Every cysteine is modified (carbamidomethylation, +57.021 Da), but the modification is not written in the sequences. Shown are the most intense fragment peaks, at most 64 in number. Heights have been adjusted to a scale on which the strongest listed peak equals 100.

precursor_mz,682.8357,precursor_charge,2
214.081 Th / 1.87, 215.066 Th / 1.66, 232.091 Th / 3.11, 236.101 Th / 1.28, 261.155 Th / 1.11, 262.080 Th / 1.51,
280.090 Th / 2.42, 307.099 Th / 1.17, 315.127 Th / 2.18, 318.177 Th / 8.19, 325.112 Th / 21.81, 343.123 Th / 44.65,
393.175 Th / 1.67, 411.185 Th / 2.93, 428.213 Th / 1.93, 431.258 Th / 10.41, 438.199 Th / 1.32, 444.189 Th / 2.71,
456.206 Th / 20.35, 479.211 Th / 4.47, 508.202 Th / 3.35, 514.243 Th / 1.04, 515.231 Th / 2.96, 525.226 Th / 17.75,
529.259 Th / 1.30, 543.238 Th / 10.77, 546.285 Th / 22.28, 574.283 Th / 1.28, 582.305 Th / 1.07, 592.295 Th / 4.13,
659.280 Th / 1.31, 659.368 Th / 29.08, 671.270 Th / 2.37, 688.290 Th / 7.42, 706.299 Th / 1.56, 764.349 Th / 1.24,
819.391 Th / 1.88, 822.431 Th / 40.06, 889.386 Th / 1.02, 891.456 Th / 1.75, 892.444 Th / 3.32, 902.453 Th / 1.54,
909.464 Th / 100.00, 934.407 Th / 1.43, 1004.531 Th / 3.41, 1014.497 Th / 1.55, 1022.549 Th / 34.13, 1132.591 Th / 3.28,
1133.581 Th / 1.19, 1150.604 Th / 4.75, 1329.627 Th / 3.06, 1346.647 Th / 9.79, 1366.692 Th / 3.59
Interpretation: MAPWGYIDGVQK
Chance of being right: 0.75
Fragment ions: 431.258 is y4 | 546.285 is y5 +D | 659.368 is y6 +I | 822.431 is y7 +Y | 543.238 is b5 | 706.299 is b6 +Y | 934.407 is b8 +ID | 529.259 is y5-NH3 | 525.226 is b5-H2O | 688.290 is b6-H2O

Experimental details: The sample comes from Rattus norvegicus. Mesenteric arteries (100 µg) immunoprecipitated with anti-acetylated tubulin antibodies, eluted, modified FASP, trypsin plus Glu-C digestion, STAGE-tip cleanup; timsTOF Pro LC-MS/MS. Recorded for this sample: material: mesenteric artery; extract: anti-acetylated tubulin immunoprecipitation, trypsin and Glu-C digest. Cleavage enzyme: trypsin. MS/MS acquired on timsTOF Pro. The peak lists were processed by MaxQuant, which moves fragments of known charge to their 1+ m/z.